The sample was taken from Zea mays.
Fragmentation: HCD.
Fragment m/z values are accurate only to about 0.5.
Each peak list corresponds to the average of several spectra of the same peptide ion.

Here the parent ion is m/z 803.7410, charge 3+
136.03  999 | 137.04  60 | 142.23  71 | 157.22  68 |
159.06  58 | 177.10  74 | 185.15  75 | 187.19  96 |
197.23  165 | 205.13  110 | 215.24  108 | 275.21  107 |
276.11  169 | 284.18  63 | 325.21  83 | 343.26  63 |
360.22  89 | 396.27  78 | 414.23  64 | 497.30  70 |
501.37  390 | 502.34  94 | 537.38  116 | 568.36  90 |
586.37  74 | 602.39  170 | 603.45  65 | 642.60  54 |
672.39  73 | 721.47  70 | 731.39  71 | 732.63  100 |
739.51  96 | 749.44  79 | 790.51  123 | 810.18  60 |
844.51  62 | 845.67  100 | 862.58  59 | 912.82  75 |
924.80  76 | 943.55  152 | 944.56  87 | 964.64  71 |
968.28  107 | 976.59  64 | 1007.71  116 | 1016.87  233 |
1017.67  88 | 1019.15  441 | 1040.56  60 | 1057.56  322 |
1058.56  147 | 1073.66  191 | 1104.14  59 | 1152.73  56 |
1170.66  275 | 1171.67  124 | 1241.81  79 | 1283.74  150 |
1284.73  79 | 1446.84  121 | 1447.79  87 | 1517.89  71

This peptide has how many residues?
The peptide has 23 residues.

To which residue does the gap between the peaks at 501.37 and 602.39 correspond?
The separation is 101.02, consistent with threonine (T) at residue mass 101.05.

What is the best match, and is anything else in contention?
LTYPSGTATAYLINGFHTPEGAK
Estimated confidence: high, 99%
Not ruled out: none found

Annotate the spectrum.
136.03	imm. Y
187.19	a2
197.23	b2-H2O
215.24	b2
275.21	y3
360.22	b3-H2O
396.27	b8^2+
501.37	y5
502.34	y5 13C
602.39	y6
603.45	y6 13C
642.60	y12^2+
721.47	y7-H2O
732.63	y21^3+
739.51	y7
810.18	y15^2+
845.67	y16^2+
924.80	y18^2+
943.55	y9
944.56	y9 13C
968.28	y19^2+
1007.71	y20-H2O^2+
1016.87	y20^2+
1040.56	y10-NH3
1057.56	y10
1058.56	y10 13C
1152.73	y11-H2O
1170.66	y11
1171.67	y11 13C
1283.74	y12
1284.73	y12 13C
1446.84	y13
1447.79	y13 13C
1517.89	y14

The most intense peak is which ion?
Assignment for m/z 136.03: imm. Y, i.e. the immonium ion of tyrosine.

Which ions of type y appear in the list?
y3, y5, y6, y7, y9, y10, y11, y12, y13, y14, y15, y16, y18, y19, y20 and y21.

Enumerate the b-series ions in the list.
b2 and b8.